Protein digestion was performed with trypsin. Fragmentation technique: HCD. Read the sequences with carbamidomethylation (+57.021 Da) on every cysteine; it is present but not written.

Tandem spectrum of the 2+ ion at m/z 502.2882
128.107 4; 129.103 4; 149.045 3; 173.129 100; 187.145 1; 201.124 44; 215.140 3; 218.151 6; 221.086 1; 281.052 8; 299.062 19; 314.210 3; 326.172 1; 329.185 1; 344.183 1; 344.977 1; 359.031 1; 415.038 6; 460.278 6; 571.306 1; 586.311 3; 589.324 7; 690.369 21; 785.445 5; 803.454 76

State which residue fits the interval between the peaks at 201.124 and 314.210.
A residue mass of 113.084, that of leucine or isoleucine (L/I), matches the observed gap of 113.086.

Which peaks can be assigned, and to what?
129.10  y1-H2O
173.13  a2
187.15  internal LT-CO
201.12  b2
215.14  internal LT
218.15  y2
314.21  b3
326.17  internal LTE-H2O
329.19  y3-H2O
344.18  internal LTE
460.28  y4
571.31  y5-H2O
589.32  y5
690.37  y6
785.45  y7-H2O
803.45  y7

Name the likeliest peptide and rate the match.
TVLTELQ[Deamidated]AK, 99%